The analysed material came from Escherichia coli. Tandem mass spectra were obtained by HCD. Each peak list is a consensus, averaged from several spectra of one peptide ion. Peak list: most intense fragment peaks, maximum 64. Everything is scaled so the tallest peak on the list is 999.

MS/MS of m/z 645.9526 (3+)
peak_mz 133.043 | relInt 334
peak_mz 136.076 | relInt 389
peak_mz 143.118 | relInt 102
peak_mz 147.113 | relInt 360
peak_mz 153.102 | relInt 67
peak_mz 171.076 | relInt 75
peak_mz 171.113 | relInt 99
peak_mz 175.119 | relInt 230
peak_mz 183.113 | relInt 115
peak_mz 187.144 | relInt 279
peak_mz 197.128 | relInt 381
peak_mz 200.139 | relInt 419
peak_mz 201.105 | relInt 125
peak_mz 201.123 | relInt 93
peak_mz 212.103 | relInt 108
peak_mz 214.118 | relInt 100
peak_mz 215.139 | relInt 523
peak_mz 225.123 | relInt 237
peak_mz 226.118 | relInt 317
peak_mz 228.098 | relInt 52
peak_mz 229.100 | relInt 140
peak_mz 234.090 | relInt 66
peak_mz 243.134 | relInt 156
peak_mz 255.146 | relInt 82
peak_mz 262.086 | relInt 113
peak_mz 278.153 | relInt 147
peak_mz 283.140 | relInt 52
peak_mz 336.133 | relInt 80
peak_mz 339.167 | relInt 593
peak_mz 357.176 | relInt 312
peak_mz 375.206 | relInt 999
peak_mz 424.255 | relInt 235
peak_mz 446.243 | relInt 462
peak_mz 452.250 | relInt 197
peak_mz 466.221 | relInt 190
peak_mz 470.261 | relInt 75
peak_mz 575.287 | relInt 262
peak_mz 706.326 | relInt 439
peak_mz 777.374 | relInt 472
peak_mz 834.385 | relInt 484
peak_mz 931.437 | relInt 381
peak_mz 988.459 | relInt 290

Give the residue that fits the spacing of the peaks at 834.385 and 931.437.
The residue mass of proline (P) is 97.053, which matches the gap of 97.052.

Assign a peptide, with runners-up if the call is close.
ELNIC[+57.0215]TGC[+57.0215]GPGAMEAPMK
Estimated confidence: 99%

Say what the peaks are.
- 147.113: y1
- 278.153: y2
- 375.206: y3
- 446.243: y4
- 575.287: y5
- 706.326: y6
- 834.385: y8
- 931.437: y9
- 466.221: y9++
- 988.459: y10
- 243.134: b2
- 357.176: b3
- 470.261: b4
- 225.123: b2-H2O
- 339.167: b3-H2O
- 452.250: b4-H2O
- 215.139: a2
- 201.105: int PM-CO
- 212.103: int GPG
- 226.118: int PGA
- 229.100: int PM
- 234.090: int C[+57.0215]T-CO
- 262.086: int C[+57.0215]T
- 283.140: int GPGA
- 133.043: imm. C(cam)

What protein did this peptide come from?
Pyrimidine/purine nucleotide 5'-monophosphate nucleosidase (ppnN, P0ADR8), residues 178 to 195.